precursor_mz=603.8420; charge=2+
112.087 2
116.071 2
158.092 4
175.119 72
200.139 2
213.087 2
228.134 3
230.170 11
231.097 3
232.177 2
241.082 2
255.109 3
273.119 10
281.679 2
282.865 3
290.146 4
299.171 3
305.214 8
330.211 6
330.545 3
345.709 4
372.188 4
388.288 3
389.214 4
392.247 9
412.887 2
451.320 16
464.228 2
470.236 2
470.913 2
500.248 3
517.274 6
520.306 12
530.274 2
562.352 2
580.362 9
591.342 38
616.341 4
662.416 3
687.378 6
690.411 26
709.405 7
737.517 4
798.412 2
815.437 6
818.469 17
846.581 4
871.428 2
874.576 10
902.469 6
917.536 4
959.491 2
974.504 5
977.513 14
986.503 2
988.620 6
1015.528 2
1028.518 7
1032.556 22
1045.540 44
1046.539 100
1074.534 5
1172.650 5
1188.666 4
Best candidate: [TMTpro]-SQAVQVDR (confidence 99%)
Mods: a TMTpro tag on the N-terminus | Calculated monoisotopic mass: 1205.6689 Da | Precursor error: +0.5 ppm | Matched intensity: 47% | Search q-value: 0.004 | Specificity: one end was not made by the enzyme
Peaks accounted for: 175.119 -> y1 | 290.146 -> y2 | 389.214 -> y3 | 517.274 -> y4 | 616.341 -> y5 | 687.378 -> y6 | 815.437 -> y7 | 392.247 -> b1 | 520.306 -> b2 | 591.342 -> b3 | 690.411 -> b4 | 818.469 -> b5 | 917.536 -> b6 | 1032.556 -> b7 | 158.092 -> y1-NH3 | 273.119 -> y2-NH3 | 372.188 -> y3-NH3 | 500.248 -> y4-NH3 | 798.412 -> y7-NH3 | 662.416 -> a4 | 200.139 -> VQ-CO internal | 228.134 -> VQ internal | 299.171 -> QAV internal | 112.087 -> imm. R-NH3 | 305.214 -> tag ion

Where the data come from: Origin (species): Mus musculus. Experimental condition: strain: C57BL/6J; genotype: wild type; mixed in run: ages 6, 15, 24 and 30 months. The protease here was trypsin. Data were collected on Orbitrap Fusion Lumos.